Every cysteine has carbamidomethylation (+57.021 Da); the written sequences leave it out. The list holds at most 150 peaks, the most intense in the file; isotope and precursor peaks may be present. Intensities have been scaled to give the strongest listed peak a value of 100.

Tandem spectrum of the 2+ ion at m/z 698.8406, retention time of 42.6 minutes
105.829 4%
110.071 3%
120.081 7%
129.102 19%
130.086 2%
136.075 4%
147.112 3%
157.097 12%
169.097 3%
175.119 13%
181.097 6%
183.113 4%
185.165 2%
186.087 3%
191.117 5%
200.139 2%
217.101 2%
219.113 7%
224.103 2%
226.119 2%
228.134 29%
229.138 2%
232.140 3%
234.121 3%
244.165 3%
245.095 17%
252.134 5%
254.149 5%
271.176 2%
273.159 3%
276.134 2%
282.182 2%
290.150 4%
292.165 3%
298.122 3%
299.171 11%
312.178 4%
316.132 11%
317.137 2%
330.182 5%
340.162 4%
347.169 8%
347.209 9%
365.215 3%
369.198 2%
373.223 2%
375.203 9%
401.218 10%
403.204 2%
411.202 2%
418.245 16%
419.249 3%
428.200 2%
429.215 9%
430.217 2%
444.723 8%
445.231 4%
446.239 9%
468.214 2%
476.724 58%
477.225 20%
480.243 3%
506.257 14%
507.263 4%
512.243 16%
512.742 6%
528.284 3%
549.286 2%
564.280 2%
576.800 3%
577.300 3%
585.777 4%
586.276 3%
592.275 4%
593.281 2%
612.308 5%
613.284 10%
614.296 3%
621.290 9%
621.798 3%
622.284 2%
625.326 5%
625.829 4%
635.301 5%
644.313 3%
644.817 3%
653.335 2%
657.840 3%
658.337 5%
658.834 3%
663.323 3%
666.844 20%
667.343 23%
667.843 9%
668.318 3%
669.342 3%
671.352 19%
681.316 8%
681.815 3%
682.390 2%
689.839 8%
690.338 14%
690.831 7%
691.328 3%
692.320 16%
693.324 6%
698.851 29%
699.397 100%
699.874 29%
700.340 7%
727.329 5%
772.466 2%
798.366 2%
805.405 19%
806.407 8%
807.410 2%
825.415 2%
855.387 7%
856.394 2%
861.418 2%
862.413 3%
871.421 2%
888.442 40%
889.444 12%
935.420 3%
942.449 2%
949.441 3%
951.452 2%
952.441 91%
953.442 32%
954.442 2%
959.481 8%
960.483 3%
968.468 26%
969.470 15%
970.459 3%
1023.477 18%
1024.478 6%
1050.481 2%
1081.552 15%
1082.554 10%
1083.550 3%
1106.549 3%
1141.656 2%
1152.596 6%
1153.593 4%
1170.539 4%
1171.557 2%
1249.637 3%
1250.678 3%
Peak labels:
175.12,y1
312.18,y2
506.26,y4
621.29,y5
692.32,y6
805.41,y7
403.20,y7++
968.47,y8
1081.55,y9
1152.60,y10
576.80,y10++
1249.64,y11
625.33,y11++
245.10,b2
316.13,b3
429.22,b4
592.28,b5
951.45,y8-NH3
181.10,b2-CH4SO
252.13,b3-CH4SO
298.12,b3-H2O
365.22,b4-CH4SO
411.20,b4-H2O
528.28,b5-CH4SO
217.10,a2
401.22,a4
564.28,a5
666.84,precursor-CH4SO++
689.84,precursor-H2O++
282.18,internal PAL
110.07,imm(H)
136.08,imm(Y)
317.14,b3 isotope
430.22,b4 isotope
507.26,y4 isotope
577.30,y10++ isotope
593.28,b5 isotope
625.83,y11++ isotope
667.34,precursor-CH4SO++ isotope
667.84,precursor-CH4SO++ 2nd isotope
690.34,precursor-H2O++ isotope
693.32,y6 isotope
806.41,y7 isotope
807.41,y7 2nd isotope
969.47,y8 isotope
1082.55,y9 isotope
1083.55,y9 2nd isotope
1153.59,y10 isotope
Likeliest peptide: M(ox)PALYIADGHHR - 0.99
Calculated mass: 1395.6718 Da
Error: -3.7 ppm
Bonds covered: 10 of 11
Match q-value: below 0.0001
Further peaks fit a co-eluting peptide: GVAFAPGANPM(ox)HGR, charge 2, m/z 699.34; its peaks: b2 157.10, b3 228.13, y2 232.14, y3 369.20, b4 375.20, b5 446.24, y5 613.28, b8 671.35, y6 727.33, y7 798.37, y8 855.39, y9 952.44, y10 1023.48, y11 1170.54

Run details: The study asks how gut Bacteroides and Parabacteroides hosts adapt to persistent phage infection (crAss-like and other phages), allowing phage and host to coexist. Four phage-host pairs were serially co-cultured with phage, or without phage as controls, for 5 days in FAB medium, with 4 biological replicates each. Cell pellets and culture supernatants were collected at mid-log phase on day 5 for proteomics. Enzyme used for proteolysis: trypsin. Instrument: Orbitrap Exploris 480, HCD.